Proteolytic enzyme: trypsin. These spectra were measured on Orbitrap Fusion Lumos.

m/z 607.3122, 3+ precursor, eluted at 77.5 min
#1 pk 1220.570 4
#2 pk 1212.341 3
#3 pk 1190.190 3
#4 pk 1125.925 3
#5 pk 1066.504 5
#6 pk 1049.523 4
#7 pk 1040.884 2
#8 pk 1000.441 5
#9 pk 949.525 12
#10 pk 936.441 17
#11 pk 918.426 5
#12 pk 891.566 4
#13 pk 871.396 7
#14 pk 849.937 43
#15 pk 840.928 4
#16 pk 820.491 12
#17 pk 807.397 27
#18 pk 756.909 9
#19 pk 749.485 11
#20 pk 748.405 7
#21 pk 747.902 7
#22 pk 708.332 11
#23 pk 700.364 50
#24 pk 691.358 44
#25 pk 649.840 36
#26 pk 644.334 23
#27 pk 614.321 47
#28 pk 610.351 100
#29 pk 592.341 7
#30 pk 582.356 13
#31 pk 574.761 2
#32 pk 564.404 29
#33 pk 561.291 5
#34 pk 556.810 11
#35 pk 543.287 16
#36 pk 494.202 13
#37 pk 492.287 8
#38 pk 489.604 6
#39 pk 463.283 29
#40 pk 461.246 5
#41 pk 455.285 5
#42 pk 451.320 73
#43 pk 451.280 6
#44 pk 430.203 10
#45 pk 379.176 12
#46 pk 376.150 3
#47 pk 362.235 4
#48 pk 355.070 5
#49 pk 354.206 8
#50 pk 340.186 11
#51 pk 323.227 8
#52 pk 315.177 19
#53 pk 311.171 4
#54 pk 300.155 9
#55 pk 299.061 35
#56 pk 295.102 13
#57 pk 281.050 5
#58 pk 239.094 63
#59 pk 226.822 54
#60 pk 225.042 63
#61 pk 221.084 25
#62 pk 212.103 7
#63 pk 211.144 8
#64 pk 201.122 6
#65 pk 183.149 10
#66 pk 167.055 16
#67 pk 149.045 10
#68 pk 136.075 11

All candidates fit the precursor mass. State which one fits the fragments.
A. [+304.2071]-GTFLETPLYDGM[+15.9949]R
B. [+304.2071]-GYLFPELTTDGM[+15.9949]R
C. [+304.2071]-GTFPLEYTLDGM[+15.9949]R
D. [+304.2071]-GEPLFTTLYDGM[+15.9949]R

C, sequence [+304.2071]-GTFPLEYTLDGM[+15.9949]R. How many b and y ions does each candidate match? 5 for A, 3 for B, 10 for C and 5 for D.

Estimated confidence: high
Annotation:
- 379.18: y3
- 494.20: y4
- 708.33: y6
- 871.40: y7
- 1000.44: y8
- 362.24: b1
- 463.28: b2
- 610.35: b3
- 820.49: b5
- 949.53: b6
- 315.18: y3-CH4SO
- 430.20: y4-CH4SO
- 239.09: y4-NH3²⁺
- 543.29: y5-CH4SO
- 644.33: y6-CH4SO
- 807.40: y7-CH4SO
- 936.44: y8-CH4SO
- 1049.52: y9-CH4SO
- 592.34: b3-H2O
- 582.36: a3
- 340.19: internal-PLE
- 136.08: Y immonium